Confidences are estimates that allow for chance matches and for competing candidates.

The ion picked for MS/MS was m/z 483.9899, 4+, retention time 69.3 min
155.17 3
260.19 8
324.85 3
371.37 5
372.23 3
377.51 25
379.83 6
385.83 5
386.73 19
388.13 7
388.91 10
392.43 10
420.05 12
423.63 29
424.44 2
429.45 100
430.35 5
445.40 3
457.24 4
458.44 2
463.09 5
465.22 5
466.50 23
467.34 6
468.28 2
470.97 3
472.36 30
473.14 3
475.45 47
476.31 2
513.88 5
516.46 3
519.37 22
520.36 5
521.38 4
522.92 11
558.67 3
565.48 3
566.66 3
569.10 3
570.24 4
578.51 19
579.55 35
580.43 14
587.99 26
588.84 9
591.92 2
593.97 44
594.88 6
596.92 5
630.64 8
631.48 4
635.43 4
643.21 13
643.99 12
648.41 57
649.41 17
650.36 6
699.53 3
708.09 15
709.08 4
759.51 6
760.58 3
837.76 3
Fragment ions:
648.41 y5
388.91 y6^2+
587.99 y9^2+
392.43 y9^3+
475.45 b4
579.55 b9^2+
429.45 b10^3+
476.31 b4 isotope
649.41 y5 isotope
Leading candidate: TDEERQEIRQQIEMK (high, 90%)
Modified residues: none
Chemical formula: C78H133N25O30S
Monoisotopic mass: 1931.9371 Da
Error: -3.4 ppm
Matched intensity: 40%
Bonds covered: 4 of 14
Protein match: Phosphatase and actin regulator 3 (PHACTR3, Q96KR7)
Species: Homo sapiens
Precursor neutral mass: 1931.930 Da
Stretches of unproven order: T1-E4, R5-Q6, E7-R9, Q11-K15

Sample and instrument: The sample is from Homo sapiens. Experimental condition: material: carotid atherosclerotic plaque tissue; clinical group: carotid atherosclerosis; method: SDS-PAGE in-gel tryptic digest, label-free LC-MS/MS; fraction: gel band 14. The sample was digested using trypsin. Fragmentation method: CID. Fragment tolerance: 0.5 m/z.